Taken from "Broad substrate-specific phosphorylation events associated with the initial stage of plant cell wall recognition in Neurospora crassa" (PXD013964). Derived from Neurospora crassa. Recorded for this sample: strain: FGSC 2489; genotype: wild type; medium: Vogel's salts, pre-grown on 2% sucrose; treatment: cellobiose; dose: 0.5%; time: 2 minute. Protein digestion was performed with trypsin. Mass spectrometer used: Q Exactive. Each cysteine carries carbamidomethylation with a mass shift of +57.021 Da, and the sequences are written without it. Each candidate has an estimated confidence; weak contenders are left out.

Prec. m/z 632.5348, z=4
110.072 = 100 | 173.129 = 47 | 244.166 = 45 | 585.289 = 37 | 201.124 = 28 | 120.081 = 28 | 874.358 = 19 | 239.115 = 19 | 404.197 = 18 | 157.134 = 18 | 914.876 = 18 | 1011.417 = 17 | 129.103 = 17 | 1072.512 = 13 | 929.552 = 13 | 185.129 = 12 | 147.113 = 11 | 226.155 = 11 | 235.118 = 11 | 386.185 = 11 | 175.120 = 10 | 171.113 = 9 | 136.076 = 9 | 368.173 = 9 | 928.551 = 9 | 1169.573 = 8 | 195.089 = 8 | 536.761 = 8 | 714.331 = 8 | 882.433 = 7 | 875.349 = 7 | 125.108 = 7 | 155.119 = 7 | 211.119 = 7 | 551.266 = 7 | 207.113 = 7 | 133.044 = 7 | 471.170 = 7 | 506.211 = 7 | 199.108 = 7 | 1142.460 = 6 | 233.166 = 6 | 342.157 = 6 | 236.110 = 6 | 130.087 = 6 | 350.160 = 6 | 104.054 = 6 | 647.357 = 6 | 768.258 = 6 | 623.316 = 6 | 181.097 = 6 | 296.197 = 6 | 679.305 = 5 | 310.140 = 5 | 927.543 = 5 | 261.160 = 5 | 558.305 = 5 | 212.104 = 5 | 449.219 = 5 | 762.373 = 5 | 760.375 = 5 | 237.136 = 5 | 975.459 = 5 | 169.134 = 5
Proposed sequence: LSIFTHPTESGNTMHCYFCPK (99%)
Mods: only the fixed ones | Chemical formula: C111H163N29O33S3 | Theoretical neutral mass: 2526.1130 Da | Measured neutral mass: 2526.110 Da | Stretches of unproven order: L1-S2, I3-H6, P7-T13
Peak assignments: 104.054 -> immonium M, 110.072 -> immonium H, 120.081 -> immonium F, 129.103 -> y1-H2O, 130.087 -> y1-NH3, 133.044 -> immonium C(cam), 136.076 -> immonium Y, 147.113 -> y1, 171.113 -> internal PT-CO, 173.129 -> a2, 181.097 -> internal PT-H2O, 199.108 -> internal PT, 201.124 -> b2, 211.119 -> internal TH-CO, 226.155 -> y2-H2O, 233.166 -> internal IF-CO, 235.118 -> internal HP, 239.115 -> internal TH, 244.166 -> y2, 261.160 -> internal IF, 296.197 -> b3-H2O, 386.185 -> y3-H2O, 404.197 -> y3, 471.170 -> internal CYF, 506.211 -> y7(2+), 551.266 -> y4, 714.331 -> y5, 874.358 -> y6, 914.876 -> y15(2+), 1011.417 -> y7, 1142.460 -> y8